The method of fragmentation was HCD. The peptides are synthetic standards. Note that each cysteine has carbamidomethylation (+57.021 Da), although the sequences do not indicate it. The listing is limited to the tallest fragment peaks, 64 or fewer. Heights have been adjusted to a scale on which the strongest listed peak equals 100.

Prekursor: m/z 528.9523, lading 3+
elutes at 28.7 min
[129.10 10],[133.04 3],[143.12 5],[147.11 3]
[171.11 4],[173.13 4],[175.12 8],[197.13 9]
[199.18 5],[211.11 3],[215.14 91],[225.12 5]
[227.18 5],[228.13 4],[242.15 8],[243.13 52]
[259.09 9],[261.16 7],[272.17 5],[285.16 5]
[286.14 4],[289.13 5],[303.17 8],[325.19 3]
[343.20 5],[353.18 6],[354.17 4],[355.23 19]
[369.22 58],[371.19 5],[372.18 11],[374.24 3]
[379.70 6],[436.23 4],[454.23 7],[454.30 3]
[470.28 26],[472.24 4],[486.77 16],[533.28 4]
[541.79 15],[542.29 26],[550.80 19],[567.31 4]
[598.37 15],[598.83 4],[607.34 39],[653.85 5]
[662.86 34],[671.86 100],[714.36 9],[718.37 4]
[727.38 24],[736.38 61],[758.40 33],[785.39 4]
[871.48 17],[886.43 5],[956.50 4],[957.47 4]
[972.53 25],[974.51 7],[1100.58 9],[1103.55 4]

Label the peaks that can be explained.
  133.04 imm(C(cam))
  175.12 y1
  215.14 a2
  225.12 b2-H2O
  242.15 LQ internal
  243.13 b2
  259.09 EE internal
  272.17 y2
  289.13 CK internal
  325.19 LQT-H2O internal
  343.20 LQT internal
  354.17 b3-H2O
  369.22 y3
  371.19 y6-NH3²⁺
  372.18 b3
  379.70 y6²⁺
  470.28 y4
  472.24 ELQT internal
  486.77 y8²⁺
  541.79 y9-H2O²⁺
  542.29 y9-NH3²⁺
  550.80 y9²⁺
  598.37 y5
  607.34 y10²⁺
  662.86 y11-H2O²⁺
  671.86 y11²⁺
  727.38 y12-H2O²⁺
  736.38 y12²⁺
  758.40 y6
  871.48 y7
  972.53 y8
  1100.58 y9

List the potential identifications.
LEELQTLCKTPPR
Estimated confidence: confident, 99%

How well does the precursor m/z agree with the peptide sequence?
The calculated value is m/z 528.9520, and the resulting error is +0.6 ppm.

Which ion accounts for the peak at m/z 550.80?
At m/z 550.80: y9²⁺, corresponding to the last 9 residues (QTLCKTPPR), charge 2+.

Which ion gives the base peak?
The ion at m/z 671.86 is y11²⁺, corresponding to the last 11 residues (ELQTLCKTPPR), charge 2+.

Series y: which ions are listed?
y1, y2, y3, y4, y5, y6, y7, y8, y9, y10, y11 and y12.